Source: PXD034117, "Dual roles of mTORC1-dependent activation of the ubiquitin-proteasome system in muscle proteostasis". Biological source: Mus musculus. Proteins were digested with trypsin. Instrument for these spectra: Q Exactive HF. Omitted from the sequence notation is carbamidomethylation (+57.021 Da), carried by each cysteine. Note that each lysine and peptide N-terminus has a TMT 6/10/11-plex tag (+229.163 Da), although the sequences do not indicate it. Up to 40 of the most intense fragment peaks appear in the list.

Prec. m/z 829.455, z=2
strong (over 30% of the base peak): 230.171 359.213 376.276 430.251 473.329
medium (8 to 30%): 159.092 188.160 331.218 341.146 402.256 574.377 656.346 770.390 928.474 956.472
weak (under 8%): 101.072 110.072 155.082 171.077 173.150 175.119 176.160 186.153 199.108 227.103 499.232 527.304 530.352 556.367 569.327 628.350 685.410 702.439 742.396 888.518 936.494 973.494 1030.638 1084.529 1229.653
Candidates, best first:
* EAPENWQTPK	99%
Elemental formula: C69[13C]8H118N16[15N]2O22 | Share of listed intensity explained: 87% | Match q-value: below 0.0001 | Observed mass: 1656.895 Da | Residues whose order the peaks leave open: none
What each peak is: 101.072 [immonium Q] | 159.092 [immonium W] | 199.108 [internal-TP] | 227.103 [internal-PE] | 230.171 [intact tag] | 331.218 [a1] | 341.146 [internal-PEN] | 359.213 [b1] | 376.276 [y1] | 402.256 [a2] | 430.251 [b2] | 473.329 [y2] | 527.304 [b3] | 556.367 [y3-H2O] | 574.377 [y3] | 628.350 [a4] | 656.346 [b4] | 685.410 [y4-NH3] | 702.439 [y4] | 742.396 [a5] | 770.390 [b5] | 888.518 [y5] | 928.474 [a6] | 956.472 [b6] | 1084.529 [b7]